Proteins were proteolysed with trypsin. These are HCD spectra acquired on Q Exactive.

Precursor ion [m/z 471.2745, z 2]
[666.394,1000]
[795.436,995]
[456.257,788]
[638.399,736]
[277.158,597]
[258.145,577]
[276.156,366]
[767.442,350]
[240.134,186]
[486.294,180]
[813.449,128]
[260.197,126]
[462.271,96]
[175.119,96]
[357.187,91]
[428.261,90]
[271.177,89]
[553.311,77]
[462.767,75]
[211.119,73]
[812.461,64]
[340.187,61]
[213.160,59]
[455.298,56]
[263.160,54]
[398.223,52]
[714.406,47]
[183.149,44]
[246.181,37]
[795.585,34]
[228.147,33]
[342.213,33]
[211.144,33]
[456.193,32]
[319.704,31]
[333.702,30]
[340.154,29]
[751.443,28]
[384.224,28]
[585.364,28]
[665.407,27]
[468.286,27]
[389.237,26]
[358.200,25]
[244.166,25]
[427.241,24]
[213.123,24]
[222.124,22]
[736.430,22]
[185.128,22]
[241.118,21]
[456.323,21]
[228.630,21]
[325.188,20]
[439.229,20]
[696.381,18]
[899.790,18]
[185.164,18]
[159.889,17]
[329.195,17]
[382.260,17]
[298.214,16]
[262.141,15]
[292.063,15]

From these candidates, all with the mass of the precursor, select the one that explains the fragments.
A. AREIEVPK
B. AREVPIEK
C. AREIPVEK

B, AREVPIEK.

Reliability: 0.99
Interpreted peaks: 276.156 (y2), 389.237 (y3), 486.294 (y4), 585.364 (y5), 714.406 (y6), 228.147 (b2), 357.187 (b3), 456.257 (b4), 228.630 (b4++), 553.311 (b5), 277.158 (b5++), 666.394 (b6), 333.702 (b6++), 795.436 (b7), 398.223 (b7++), 258.145 (y2-H2O), 468.286 (y4-H2O), 427.241 (y7-NH3++), 211.119 (b2-NH3), 439.229 (b4-NH3), 325.188 (b6-NH3++), 329.195 (a3), 428.261 (a4), 638.399 (a6), 767.442 (a7), 462.271 (parent-H2O++), 462.767 (parent-NH3++), 183.149 (internal PI-CO), 211.144 (internal PI), 340.187 (internal PIE)